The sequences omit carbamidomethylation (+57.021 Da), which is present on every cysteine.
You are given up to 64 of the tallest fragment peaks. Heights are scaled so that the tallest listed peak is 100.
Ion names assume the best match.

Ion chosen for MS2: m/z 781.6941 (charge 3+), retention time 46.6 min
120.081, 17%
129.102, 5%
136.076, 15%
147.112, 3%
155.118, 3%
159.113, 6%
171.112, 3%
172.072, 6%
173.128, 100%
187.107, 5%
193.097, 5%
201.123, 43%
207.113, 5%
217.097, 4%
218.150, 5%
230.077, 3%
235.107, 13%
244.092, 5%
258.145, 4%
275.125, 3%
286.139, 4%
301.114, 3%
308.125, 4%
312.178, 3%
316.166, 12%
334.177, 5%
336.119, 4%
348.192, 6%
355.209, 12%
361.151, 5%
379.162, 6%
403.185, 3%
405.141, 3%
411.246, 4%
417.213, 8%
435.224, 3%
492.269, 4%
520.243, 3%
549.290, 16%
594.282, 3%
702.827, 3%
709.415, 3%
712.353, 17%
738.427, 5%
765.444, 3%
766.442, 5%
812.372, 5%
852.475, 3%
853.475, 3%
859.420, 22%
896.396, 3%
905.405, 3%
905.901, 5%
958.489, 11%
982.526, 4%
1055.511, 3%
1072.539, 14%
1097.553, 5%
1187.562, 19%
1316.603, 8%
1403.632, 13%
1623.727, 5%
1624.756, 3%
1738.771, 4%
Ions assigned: 147.112 y1+; 218.150 y2+; 355.209 y3+; 492.269 y4+; 549.290 y5+; 712.353 y6+; 859.420 y7+; 958.489 y8+; 1072.539 y9+; 1187.562 y10+; 594.282 y10++; 1316.603 y11+; 1403.632 y12+; 1623.727 y14+; 812.372 y14++; 905.405 y16++; 201.123 b2+; 348.192 b3+; 435.224 b4+; 129.102 y1-H2O+; 1055.511 y9-NH3+; 896.396 y16-H2O++; 417.213 b4-H2O+; 173.128 a2+; 159.113 SV-CO internal; 171.112 VA internal; 187.107 SV internal; 207.113 FS-CO internal; 217.097 FS-H2O internal; 230.077 N[+0.9840]N internal; 235.107 FS internal; 244.092 ADG internal; 258.145 SVA internal; 275.125 HH internal; 286.139 VAD internal; 308.125 GYS internal; 316.166 VFS-H2O internal; 334.177 VFS internal; 336.119 DGY internal; 403.185 GHHA internal; 120.081 immonium F; 136.076 immonium Y; 905.901 y16++ M+1
Likeliest peptide: TVFSVADGYSEN[+0.9840]NVFYGHHAK 95%
Formula: C106H147N27O34
Calculated mass: 2342.0604 Da
Precursor error: +0.0 ppm
Matched intensity: 85%
Backbone bonds with an ion: 17 of 20
Organism: Homo sapiens
Observed mass: 2342.060 Da

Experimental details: The sample was obtained from Homo sapiens. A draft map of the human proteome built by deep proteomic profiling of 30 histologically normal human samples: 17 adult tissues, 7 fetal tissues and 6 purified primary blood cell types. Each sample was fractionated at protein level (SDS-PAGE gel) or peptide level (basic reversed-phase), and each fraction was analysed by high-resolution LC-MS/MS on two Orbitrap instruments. The sample: clinical group: histologically normal; time: adult; material: monocytes; extract: basic reversed-phase peptide fractionation; method: basic reversed-phase fractionation, LTQ Orbitrap Elite; fraction: 12. Peptides were fragmented with HCD.